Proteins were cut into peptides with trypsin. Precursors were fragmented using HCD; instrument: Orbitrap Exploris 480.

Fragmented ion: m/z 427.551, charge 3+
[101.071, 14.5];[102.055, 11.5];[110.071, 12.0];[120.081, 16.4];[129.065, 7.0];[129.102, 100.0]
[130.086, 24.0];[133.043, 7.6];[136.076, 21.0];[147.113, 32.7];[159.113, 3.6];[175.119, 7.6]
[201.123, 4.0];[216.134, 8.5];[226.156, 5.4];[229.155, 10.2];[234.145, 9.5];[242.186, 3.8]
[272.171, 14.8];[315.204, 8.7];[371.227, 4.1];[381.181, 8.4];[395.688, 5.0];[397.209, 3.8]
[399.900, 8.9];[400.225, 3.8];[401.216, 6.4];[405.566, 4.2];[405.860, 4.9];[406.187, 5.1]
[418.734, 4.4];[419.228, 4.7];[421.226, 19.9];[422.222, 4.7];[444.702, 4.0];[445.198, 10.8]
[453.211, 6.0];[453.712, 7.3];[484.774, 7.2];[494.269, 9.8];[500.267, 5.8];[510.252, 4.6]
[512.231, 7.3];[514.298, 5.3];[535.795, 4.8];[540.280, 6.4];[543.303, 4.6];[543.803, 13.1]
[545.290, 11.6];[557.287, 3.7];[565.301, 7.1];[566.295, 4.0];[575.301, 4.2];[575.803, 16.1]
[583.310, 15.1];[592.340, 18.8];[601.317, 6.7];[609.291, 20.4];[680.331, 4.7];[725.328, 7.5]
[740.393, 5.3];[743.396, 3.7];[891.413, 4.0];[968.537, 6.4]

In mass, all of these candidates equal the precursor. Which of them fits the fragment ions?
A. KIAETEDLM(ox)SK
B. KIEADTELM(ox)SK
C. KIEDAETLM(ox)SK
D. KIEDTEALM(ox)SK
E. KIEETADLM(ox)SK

Candidate E: KIEETADLM(ox)SK.

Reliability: 0.99
Peak labels:
147.113	y1 +K
234.145	y2 +S
381.181	y3 +M(ox)
494.269	y4 +L
609.291	y5 +D
680.331	y6 +A
242.186	b2 +KI
371.227	b3 +E
500.267	b4 +E
601.317	b5 +T
129.102	y1-H2O
130.086	y1-NH3
216.134	y2-H2O
545.290	y5-CH4SO
583.310	b5-H2O
102.055	imm(E)